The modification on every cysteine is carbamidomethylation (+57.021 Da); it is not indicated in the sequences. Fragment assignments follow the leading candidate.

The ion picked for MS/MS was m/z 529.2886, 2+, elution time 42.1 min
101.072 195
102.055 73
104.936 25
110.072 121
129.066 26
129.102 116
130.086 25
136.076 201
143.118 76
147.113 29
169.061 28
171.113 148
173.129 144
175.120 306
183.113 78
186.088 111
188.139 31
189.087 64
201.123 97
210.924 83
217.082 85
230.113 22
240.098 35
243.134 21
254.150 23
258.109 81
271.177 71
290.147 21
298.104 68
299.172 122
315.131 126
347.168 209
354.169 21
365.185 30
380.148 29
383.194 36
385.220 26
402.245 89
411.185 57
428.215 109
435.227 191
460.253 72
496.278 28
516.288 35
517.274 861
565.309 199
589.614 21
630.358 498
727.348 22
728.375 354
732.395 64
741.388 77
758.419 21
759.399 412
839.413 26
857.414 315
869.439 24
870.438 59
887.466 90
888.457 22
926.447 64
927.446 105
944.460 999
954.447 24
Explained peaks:
517.274,y5
630.358,y6
759.399,y7
175.120,y1
347.168,y3
101.072,immonium Q
435.227,y8-18^2
171.113,b2
315.131,int. GQE
299.172,b3
186.088,int. GQ
428.215,b4
887.466,y8
258.109,int. QE
741.388,y7-18
143.118,a2
102.055,immonium E
460.253,y4
271.177,a3
870.438,y8-17
411.185,b4-17
240.098,int. QE-18
230.113,int. QE-28
290.147,y2
243.134,int. EI
Proposed sequence: LGQEIGLGN(deam)R
Estimated confidence: 90%
PTMs: deamidation on N9
Precursor error: +5.9 ppm
Matched intensity: 52%
Source protein: Pyruvate:ferredoxin oxidoreductase (pfo, Q183B6)
Residues: 547-556
Protein's organism: Clostridioides difficile
Order not fixed by the main ion series: L1-G2

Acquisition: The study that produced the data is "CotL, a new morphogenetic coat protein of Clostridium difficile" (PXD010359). Biological source: Clostridioides difficile 630. Sample conditions: strain: 630; material: spores; extract: total spore proteins, urea 8 M. Enzyme: trypsin. Acquired on Q Exactive HF with HCD.